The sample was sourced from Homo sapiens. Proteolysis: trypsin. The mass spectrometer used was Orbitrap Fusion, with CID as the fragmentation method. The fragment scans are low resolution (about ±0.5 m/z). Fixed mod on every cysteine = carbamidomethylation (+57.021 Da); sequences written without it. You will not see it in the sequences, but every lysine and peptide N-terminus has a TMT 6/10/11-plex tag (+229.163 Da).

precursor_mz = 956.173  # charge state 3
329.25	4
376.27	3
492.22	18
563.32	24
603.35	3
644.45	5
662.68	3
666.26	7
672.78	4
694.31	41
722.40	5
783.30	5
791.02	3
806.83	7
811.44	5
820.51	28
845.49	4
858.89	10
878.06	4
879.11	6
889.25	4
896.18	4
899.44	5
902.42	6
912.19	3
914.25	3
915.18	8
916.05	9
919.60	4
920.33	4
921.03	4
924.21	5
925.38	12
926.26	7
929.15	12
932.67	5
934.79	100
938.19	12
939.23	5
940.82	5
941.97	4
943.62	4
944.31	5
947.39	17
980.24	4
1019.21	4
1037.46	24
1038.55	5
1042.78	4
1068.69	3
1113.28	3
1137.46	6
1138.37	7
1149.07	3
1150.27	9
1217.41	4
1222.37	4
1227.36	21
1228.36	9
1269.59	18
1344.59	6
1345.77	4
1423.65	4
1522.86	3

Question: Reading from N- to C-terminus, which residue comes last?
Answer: K, lysine.

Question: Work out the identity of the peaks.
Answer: y6 879.11 | y7 +T 980.24 | y8 +G 1037.46 | y9 +L 1150.27 | y11 +GH 1344.59 | y11(2+) 672.78 | y12(2+) +V 722.40 | y14(2+) +PV 820.51 | y22(2+) 1269.59 | b5 783.30 | b6 +L 896.18 | b7(2+) +S 492.22 | b9 +ED 1227.36 | b11 +PV 1423.65 | b14(2+) +VGH 858.89 | b15(2+) +L 915.18 | b21(2+) 1217.41 | y8-18 1019.21 | b16-18(2+) 934.79 | y8+i 1038.55 | b9+i 1228.36 | y11+i 1345.77

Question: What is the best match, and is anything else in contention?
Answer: VPLEDLSEDPVVGHLGTSTEEGK, probability 0.99